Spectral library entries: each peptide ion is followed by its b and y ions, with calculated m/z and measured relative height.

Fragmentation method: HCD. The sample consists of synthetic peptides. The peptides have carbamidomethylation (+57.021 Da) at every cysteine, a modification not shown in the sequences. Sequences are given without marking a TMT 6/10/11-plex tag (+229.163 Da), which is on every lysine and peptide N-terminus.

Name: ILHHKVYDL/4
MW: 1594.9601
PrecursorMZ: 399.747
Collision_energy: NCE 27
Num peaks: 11
132.102 90 y1
247.129 40 y2
297.202 20 b3^2
343.254 20 b1
363.243 360 b5^3
365.732 90 b4^2
396.266 430 b6^3
450.620 110 b7^3
456.338 70 b2
488.962 999 b8^3
593.397 130 b3

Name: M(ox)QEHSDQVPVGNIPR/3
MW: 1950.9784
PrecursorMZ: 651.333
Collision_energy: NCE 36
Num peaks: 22
175.119 10 y1
272.172 50 y2
376.724 80 y7^2
385.256 10 y3
386.186 110 b4^2
429.702 60 b5^2
487.216 300 b6^2
499.299 10 y4
551.245 370 b7^2
556.320 150 y5
600.779 60 b8^2
634.307 70 b3
655.389 90 y6
752.441 999 y7
771.366 30 b4
851.510 80 y8
973.425 30 b6
979.568 60 y9
1094.595 40 y10
1101.483 20 b7
1181.627 40 y11
1200.552 20 b8

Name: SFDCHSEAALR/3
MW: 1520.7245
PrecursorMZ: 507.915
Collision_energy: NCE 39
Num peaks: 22
175.119 350 y1
288.203 40 y2
317.202 80 b1
359.240 70 y3
392.209 140 y7^2
430.277 310 y4
438.697 80 b5^2
464.271 110 b2
472.224 120 y8^2
482.213 120 b6^2
529.738 10 y9^2
546.734 80 b7^2
559.320 300 y5
579.298 999 b3
582.253 80 b8^2
603.272 30 y10^2
617.772 20 b9^2
646.352 859 y6
739.328 400 b4
783.411 70 y7
876.387 10 b5
943.441 20 y8

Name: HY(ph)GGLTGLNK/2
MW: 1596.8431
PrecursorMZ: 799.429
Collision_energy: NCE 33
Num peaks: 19
367.229 999 b1
376.276 609 y1
490.319 549 y2
498.231 20 b7^2
603.403 110 y3
610.259 370 b2
660.424 539 y4
667.280 140 b3
724.302 180 b4
761.472 420 y5
837.386 250 b5
874.556 90 y6
931.577 100 y7
938.433 60 b6
988.599 340 y8
995.455 60 b7
1108.539 100 b8
1222.582 110 b9
1231.629 190 y9

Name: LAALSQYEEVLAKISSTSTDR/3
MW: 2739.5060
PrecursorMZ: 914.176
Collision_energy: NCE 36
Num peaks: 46
175.119 999 y1
290.146 51 y2
343.254 607 b1
391.194 38 y3
414.291 480 b2
478.226 89 y4
485.328 645 b3
579.273 101 y5
598.413 619 b4
612.343 164 y9^2
647.862 215 y10^2
666.305 164 y6
685.445 291 b5
704.404 253 y11^2
753.337 430 y7
753.938 253 y12^2
813.503 569 b6
818.459 228 y13^2
866.421 379 y8
882.981 126 y14^2
938.053 430 b13^2
964.512 177 y15^2
976.567 215 b7
994.595 266 b14^2
1028.542 114 y16^2
1038.111 139 b15^2
1072.058 341 y17^2
1081.627 38 b16^2
1105.609 240 b8
1128.600 240 y18^2
1132.151 25 b17^2
1164.118 253 y19^2
1175.667 51 b18^2
1199.637 455 y20^2
1223.679 253 y9
1234.652 443 b9
1283.704 544 b20^2
1294.716 557 y10
1333.720 202 b10
1407.800 240 y11
1446.804 89 b11
1506.869 63 y12
1517.841 63 b12
1635.911 51 y13
1764.954 38 y14
1928.017 25 y15

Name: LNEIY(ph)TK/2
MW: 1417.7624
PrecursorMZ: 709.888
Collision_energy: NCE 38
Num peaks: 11
343.254 849 b1
376.276 649 y1
457.297 579 b2
477.323 490 y2
586.340 999 b3
699.424 569 b4
720.353 519 y3
833.437 300 y4
942.453 210 b5
1043.501 110 b6
1076.523 300 y6